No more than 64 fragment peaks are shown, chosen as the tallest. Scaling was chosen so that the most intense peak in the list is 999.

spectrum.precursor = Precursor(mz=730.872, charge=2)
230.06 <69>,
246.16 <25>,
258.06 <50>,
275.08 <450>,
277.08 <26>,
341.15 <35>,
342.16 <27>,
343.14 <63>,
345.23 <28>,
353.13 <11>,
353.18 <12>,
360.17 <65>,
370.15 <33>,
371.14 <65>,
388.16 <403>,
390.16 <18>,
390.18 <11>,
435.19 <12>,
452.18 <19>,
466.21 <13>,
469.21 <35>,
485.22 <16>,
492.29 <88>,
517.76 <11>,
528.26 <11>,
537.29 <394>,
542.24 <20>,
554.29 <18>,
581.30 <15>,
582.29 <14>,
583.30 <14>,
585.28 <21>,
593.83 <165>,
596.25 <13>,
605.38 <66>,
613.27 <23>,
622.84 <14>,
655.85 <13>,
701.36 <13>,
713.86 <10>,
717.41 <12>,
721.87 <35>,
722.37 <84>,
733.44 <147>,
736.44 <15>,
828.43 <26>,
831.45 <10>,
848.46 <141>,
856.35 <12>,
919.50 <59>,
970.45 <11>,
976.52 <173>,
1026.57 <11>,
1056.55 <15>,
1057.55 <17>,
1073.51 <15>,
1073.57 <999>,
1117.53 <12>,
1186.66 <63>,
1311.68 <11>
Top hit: C(cam)NLPGADQLFVAR
Confidence: very strong
Mods: carbamidomethylation on C1
Molecular formula: C63H101N19O19S
Calculated monoisotopic mass: 1459.7242 Da
Share of listed intensity explained: 88%
Bonds covered: 10 of 12
Measured neutral mass: 1459.729 Da
Residues the ladder does not order: C1-N2, A12-R13
Identified fragments: 246.16 -> y2, 258.06 -> b2-NH3, 275.08 -> b2, 341.15 -> int PGAD, 345.23 -> y3, 360.17 -> a3, 370.15 -> b3-H2O, 371.14 -> b3-NH3, 388.16 -> b3, 469.21 -> int PGADQ, 485.22 -> b4, 492.29 -> y4, 537.29 -> y10^2+, 542.24 -> b5, 582.29 -> int PGADQL, 585.28 -> a6, 593.83 -> y11^2+, 596.25 -> b6-NH3, 605.38 -> y5, 613.27 -> b6, 721.87 -> parent-H2O^2+, 722.37 -> parent-NH3^2+, 733.44 -> y6, 848.46 -> y7, 856.35 -> b8, 919.50 -> y8, 976.52 -> y9, 1056.55 -> y10-NH3, 1057.55 -> y10-NH3 isotope, 1073.57 -> y10, 1186.66 -> y11

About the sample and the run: The sample derives from Adineta vaga. Sample conditions: material: whole animal soluble protein extract. Digestion enzyme: trypsin. MS instrument: timsTOF Pro.